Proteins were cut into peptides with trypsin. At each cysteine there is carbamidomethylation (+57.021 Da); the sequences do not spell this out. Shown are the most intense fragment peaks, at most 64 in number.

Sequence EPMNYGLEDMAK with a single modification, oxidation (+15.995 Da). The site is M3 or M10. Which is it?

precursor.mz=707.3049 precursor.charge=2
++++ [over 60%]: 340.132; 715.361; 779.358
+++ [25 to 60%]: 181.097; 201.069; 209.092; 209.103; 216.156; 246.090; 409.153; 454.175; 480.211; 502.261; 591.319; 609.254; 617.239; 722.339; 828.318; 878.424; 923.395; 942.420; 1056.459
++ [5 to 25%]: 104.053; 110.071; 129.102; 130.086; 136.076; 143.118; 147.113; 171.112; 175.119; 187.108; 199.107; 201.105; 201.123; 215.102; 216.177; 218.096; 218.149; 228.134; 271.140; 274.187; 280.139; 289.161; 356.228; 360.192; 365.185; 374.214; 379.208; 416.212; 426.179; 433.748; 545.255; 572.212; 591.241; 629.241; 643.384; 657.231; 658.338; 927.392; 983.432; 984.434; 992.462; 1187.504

The ions y5 at 609.254, y7 at 779.358 and y8 at 942.420 fit M10 and not M3. Position of the modification: M10. Written out: EPMNYGLEDM[Oxidation]AK.

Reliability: very strong, 99%
Peak identities:
imm M: 104.05
y1-H2O: 129.10
y1-NH3: 130.09
imm Y: 136.08
internal GL-CO: 143.12
y1: 147.11
internal GL: 171.11
a2: 199.11
y2-NH3: 201.12
b2-H2O: 209.09
internal MN-CO: 218.10
y2: 218.15
internal MN: 246.09
b3-H2O: 340.13
y3: 365.19
internal MNY: 409.15
y4-CH4SO: 416.21
b4-H2O: 454.18
y4: 480.21
y5-CH4SO: 545.26
y5-H2O: 591.24
y5: 609.25
b5-H2O: 617.24
y6-CH4SO: 658.34
y7-CH4SO: 715.36
y6: 722.34
y7: 779.36
y8-CH4SO: 878.42
y8: 942.42
y9-CH4SO: 992.46
y9: 1056.46
y10: 1187.50